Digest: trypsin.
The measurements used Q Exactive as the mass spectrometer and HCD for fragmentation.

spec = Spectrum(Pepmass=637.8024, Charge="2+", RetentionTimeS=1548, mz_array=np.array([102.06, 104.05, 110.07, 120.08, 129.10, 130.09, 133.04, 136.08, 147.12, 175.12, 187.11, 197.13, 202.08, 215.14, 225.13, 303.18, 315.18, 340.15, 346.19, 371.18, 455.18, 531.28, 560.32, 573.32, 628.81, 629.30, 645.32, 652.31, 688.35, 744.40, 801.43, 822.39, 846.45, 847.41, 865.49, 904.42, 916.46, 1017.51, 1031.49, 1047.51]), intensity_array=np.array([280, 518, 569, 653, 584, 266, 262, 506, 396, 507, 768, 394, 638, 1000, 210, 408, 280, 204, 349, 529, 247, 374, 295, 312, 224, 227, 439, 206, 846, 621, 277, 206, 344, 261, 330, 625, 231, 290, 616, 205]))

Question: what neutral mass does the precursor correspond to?
(m/z − 1.00728) × 2 = 1273.590 Da.

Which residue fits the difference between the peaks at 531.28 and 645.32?
The residue mass of asparagine (N) is 114.04, which matches the gap of 114.04.

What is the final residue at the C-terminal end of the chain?
That is arginine (R).

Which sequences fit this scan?
C[+57.0215]PLC[+57.0215]VNPVC[+57.0215]R (confident, 99%)

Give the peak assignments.
175.12  y(1)
531.28  y(4)
645.32  y(5)
904.42  y(7)
1017.51  y(8)
371.18  b(3)
133.04  a(1)

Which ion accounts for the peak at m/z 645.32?
The peak at m/z 645.32 is the ion y(5), which here means the last 5 residues (NPVCR), charge 1+.